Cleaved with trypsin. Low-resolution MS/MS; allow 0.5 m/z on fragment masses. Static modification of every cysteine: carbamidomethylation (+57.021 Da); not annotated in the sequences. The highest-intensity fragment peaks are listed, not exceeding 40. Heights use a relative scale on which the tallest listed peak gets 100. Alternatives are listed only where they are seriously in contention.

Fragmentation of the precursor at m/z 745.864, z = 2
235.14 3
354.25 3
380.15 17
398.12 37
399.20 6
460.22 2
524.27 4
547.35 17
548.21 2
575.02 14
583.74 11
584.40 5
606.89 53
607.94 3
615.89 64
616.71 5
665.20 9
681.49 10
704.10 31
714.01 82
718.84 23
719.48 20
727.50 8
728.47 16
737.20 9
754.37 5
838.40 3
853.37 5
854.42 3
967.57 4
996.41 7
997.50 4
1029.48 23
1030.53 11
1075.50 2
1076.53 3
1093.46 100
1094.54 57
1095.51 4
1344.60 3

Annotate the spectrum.
mz,ion
380.15,b3-H2O
398.12,b3
399.20,b3 13C
524.27,y4
547.35,y9²⁺
606.89,y10-H2O²⁺
615.89,y10²⁺
719.48,b6-H2O
754.37,y6
838.40,b7
853.37,y7
854.42,y7 13C
967.57,b8
996.41,y8
997.50,y8 13C
1075.50,y9-H2O
1076.53,y9-NH3
1093.46,y9
1094.54,y9 13C
1344.60,b11

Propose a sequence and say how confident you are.
* FLHPE[+14.0157]VTETM[+15.9949]EK - 0.90

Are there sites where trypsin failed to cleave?
No.